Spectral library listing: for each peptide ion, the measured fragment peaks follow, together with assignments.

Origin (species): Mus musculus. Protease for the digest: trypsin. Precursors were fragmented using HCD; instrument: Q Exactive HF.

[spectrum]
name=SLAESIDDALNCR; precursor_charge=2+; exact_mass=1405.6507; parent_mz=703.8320
[101.071, 52]  [102.055, 150][imm. E]  [104.053, 41]  [110.072, 153]  [120.081, 274]
[129.102, 205]  [130.086, 114]  [136.076, 139]  [147.113, 173]  [156.077, 91]
[157.134, 40]  [159.077, 45][internal DA-CO]  [165.103, 52]  [169.134, 59]  [173.092, 79]
[173.128, 558][a2]  [175.119, 41][y1]  [183.112, 160][b2-H2O]  [185.165, 38]  [187.071, 298][internal DA]
[197.129, 43]  [201.089, 176]  [201.123, 1000][b2]  [211.108, 111]  [215.138, 61]
[216.652, 332]  [226.155, 64]  [227.138, 37]  [229.118, 136]  [244.165, 527][a3]
[258.108, 189]  [270.108, 45][internal AES-H2O]  [270.143, 48]  [272.160, 214][b3]  [276.131, 80]
[288.120, 78][internal AES]  [301.307, 67]  [359.195, 40]  [369.177, 39]  [392.170, 72][y3]
[397.170, 86]  [401.205, 42][b4]  [446.224, 72]  [468.209, 73]  [505.254, 73][y4]
[559.312, 141]  [560.308, 43]  [576.291, 208][y5]  [672.389, 73]  [685.430, 38]
[686.406, 79]  [691.318, 207][y6]  [773.439, 196]  [806.344, 432][y7]  [847.416, 44]
[919.430, 193][y8]  [920.510, 170]  [991.546, 199]  [1006.460, 413][y9]  [1017.525, 42]
[1130.614, 40]  [1135.503, 161][y10]  [1177.604, 172]  [1206.541, 266][y11]
Posterior probability: 0.99

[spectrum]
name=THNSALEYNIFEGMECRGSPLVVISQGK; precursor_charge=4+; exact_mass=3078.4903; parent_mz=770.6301
[102.056, 81][imm. E]  [120.081, 437][imm. F]  [129.102, 119][y1-H2O]  [136.076, 598][imm. Y]  [147.113, 145][y1]
[159.092, 76]  [173.129, 115][internal IS-CO]  [200.139, 102]  [201.123, 111][internal IS]  [204.134, 252][y2]
[239.113, 157][b2]  [242.076, 93]  [260.087, 234]  [277.118, 83][internal FE]  [278.113, 316][internal YN]
[284.171, 73]  [286.140, 99]  [301.330, 178]  [315.165, 103][y3-NH3]  [327.166, 134]
[332.193, 80][y3]  [345.176, 80]  [355.160, 127]  [389.146, 72]  [419.224, 513][y4]
[458.712, 75][b8++]  [483.751, 109]  [493.215, 104][b5-H2O]  [511.224, 182][b5]  [515.734, 163][b9++]
[531.248, 90]  [532.311, 404][y5]  [572.275, 142][b10++]  [624.308, 305][b6]  [631.377, 360][y6]
[653.800, 73]  [672.378, 117][y13++]  [730.445, 185][y7]  [736.891, 89][y14++]  [753.352, 642][b7]
[797.421, 77]  [802.407, 87]  [802.922, 89]  [807.428, 91]  [830.929, 725][y16++]
[886.437, 107][y17-H2O++]  [886.950, 78]  [895.450, 626][y17++]  [916.411, 269][b8]  [933.974, 102]
[940.587, 88][y9]  [951.467, 80]  [960.481, 76][y18-NH3++]  [966.500, 489]  [968.985, 1000][y18++]
[1025.529, 134][y19++]  [1030.459, 673][b9]  [1079.584, 109]  [1082.555, 93][y20++]  [1143.547, 218][b10]
[1176.034, 76]  [1194.605, 153]  [1307.697, 148]  [1308.698, 157]
Posterior probability: 0.99

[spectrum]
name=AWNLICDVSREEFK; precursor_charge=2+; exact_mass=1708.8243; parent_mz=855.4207
[101.071, 198]  [102.055, 189][imm. E]  [110.071, 778]  [120.081, 658][imm. F]  [129.102, 959][y1-H2O]
[130.086, 454][y1-NH3]  [136.075, 765]  [147.113, 845][y1]  [159.092, 264][imm. W]  [173.129, 192]
[185.128, 211]  [187.145, 205]  [200.139, 270]  [201.123, 314]  [218.130, 260]
[218.152, 740]  [218.176, 295]  [228.134, 250]  [230.129, 269][a2]  [233.129, 662]
[235.119, 188]  [258.122, 451][b2]  [294.182, 317][y2]  [301.346, 324]  [371.203, 204]
[372.164, 928][b3]  [376.150, 538]  [415.208, 373]  [485.251, 364][b4]  [571.318, 256]
[611.338, 269]  [706.300, 487]  [708.356, 189][y5]  [726.862, 260][y12++]  [727.365, 263][y12++ isotope]
[742.356, 226]  [746.371, 284]  [752.713, 205]  [784.327, 426]  [801.401, 218]
[805.374, 345]  [823.412, 210]  [827.934, 236]  [828.431, 435]  [846.917, 352][prec-NH3++]
[894.464, 278][y7]  [906.440, 301]  [1009.487, 202][y8]  [1021.183, 434]  [1021.507, 260]
[1027.008, 249]  [1075.513, 539]  [1112.500, 1000][y9]  [1113.529, 499]  [1127.560, 266]
[1152.577, 247]  [1225.584, 774][y10]  [1243.620, 209]  [1250.587, 214]  [1306.625, 192]
[1338.672, 195][y11]  [1417.651, 200]  [1452.722, 236][y12]  [1453.696, 278]
Posterior probability: 0.99

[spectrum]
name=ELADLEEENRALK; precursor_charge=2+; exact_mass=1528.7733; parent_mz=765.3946
[110.072, 1000]  [120.081, 229]  [129.102, 558][y1-H2O]  [130.086, 401][y1-NH3]  [136.076, 352]
[147.113, 745][y1]  [186.125, 158]  [197.129, 184]  [200.139, 521]  [212.103, 288]
[215.139, 996][a2]  [225.124, 168][b2-H2O]  [226.154, 253]  [243.134, 584][b2]  [244.165, 777]
[248.161, 150]  [260.198, 195][y2]  [283.140, 237]  [296.162, 150][b3-H2O]  [301.332, 488]
[331.236, 131][y3]  [411.187, 416][b4-H2O]  [429.197, 323][b4]  [551.295, 270][y9++]  [558.251, 149]
[569.269, 194]  [571.747, 231]  [572.257, 160]  [601.383, 184][y5]  [608.812, 264][y10++]
[623.250, 382]  [644.328, 436][y11++]  [651.334, 718]  [657.375, 368]  [658.787, 132]
[672.788, 259]  [700.876, 180][y12++]  [721.372, 244]  [730.427, 261][y6]  [747.392, 245]
[754.325, 228]  [754.818, 263]  [756.390, 660][prec-H2O++]  [759.353, 127]  [822.846, 287]
[823.347, 352]  [842.356, 408]  [843.375, 173]  [859.461, 514][y7]  [896.889, 170]
[970.487, 138][y8-H2O]  [977.445, 151]  [980.427, 158]  [988.509, 727][y8]  [1005.430, 332]
[1101.586, 372][y9]  [1145.629, 141]  [1150.577, 153]  [1216.623, 403][y10]  [1270.615, 195][b11]
[1287.654, 441][y11]  [1301.640, 249]  [1302.679, 165]  [1383.684, 131][b12]
Posterior probability: 0.99

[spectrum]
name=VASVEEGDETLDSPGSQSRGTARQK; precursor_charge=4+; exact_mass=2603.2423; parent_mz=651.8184
[102.055, 53][imm. E]  [143.118, 181][a2]  [159.112, 126][internal SV-CO]  [171.113, 182][b2]  [173.129, 73]
[187.108, 76][internal SV]  [187.145, 59]  [201.124, 44][internal VE-CO]  [217.082, 322]  [217.109, 68]
[229.118, 56][internal VE]  [240.134, 97][b3-H2O]  [258.145, 66][b3]  [259.094, 35][internal EE]  [301.302, 42]
[301.344, 68]  [302.100, 33][internal EGD]  [316.150, 48][internal SVE]  [339.205, 56][b4-H2O]  [424.898, 217][y12+++]
[453.909, 67][y13+++]  [486.252, 47][b5]  [500.715, 33]  [559.802, 36][y10++]  [572.795, 98]
[588.316, 186][y11++]  [616.307, 89]  [628.326, 66][y12-NH3++]  [630.344, 43]  [636.842, 726][y12++]
[643.215, 36]  [671.353, 47][y13-H2O++]  [672.338, 39]  [673.824, 114]  [680.358, 807][y13++]
[728.867, 106][y14-H2O++]  [729.366, 124][y14-NH3++]  [737.718, 39]  [737.871, 1000][y14++]  [737.999, 40]
[744.349, 36]  [785.410, 46][y15-H2O++]  [785.908, 58][y15-NH3++]  [787.344, 88][b8]  [794.413, 300][y15++]
[816.401, 38]  [835.929, 56][y16-H2O++]  [836.419, 44][y16-NH3++]  [844.935, 142][y16++]  [900.946, 34][y17-NH3++]
[909.452, 46][y17++]  [916.385, 73][b9]  [931.434, 44]  [981.411, 34]  [986.481, 36][y19-H2O++]
[986.962, 33][y19-NH3++]  [995.477, 52][y19++]  [995.973, 83][y19++ isotope]  [999.418, 91][b10-H2O]  [1017.437, 47][b10]
[1051.494, 49][y20-NH3++]  [1060.005, 45][y20++]  [1103.518, 59]  [1124.537, 56][y21++]
Posterior probability: 0.99

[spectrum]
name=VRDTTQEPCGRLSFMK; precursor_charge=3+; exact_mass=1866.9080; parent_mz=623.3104
[101.071, 154][imm. Q]  [102.055, 224][imm. E]  [104.053, 309][imm. M]  [120.081, 200][imm. F]  [129.102, 563][y1-H2O]
[130.086, 536][y1-NH3]  [147.113, 754][y1]  [169.134, 1000]  [197.129, 378]  [204.134, 296]
[216.103, 98]  [216.136, 612]  [216.165, 91]  [216.585, 150]  [216.604, 234]
[216.624, 189]  [216.644, 88]  [278.152, 267][y2]  [301.311, 209]  [312.156, 190]
[319.160, 152]  [427.182, 308]  [448.201, 97]  [512.263, 102][y4]  [519.765, 472][y9++]
[531.236, 109]  [540.262, 148]  [555.283, 104][b5-H2O]  [573.300, 226][b5]  [591.352, 230]
[592.288, 157]  [595.235, 187]  [595.335, 100]  [617.300, 121][prec-H2O+++]  [617.635, 151][prec-NH3+++]
[701.356, 333][b6]  [708.325, 223]  [713.844, 110][b13-NH3++]  [722.362, 238][b13++]  [722.854, 258]
[761.373, 113]  [781.890, 723]  [787.377, 101][b14-NH3++]  [795.886, 642][b14++]  [797.378, 89]
[802.404, 168][a7]  [813.393, 83]  [821.405, 114]  [830.401, 539][b7]  [847.411, 581]
[848.902, 103]  [861.409, 456][b15++]  [869.916, 107]  [870.414, 195]  [892.404, 109]
[936.423, 108]  [941.456, 108][y8]  [987.462, 392]  [1021.491, 92][y9-NH3]  [1033.450, 84]
[1038.520, 553][y9]  [1051.461, 663]  [1086.526, 81]  [1150.539, 284][y10-NH3]
Posterior probability: 0.99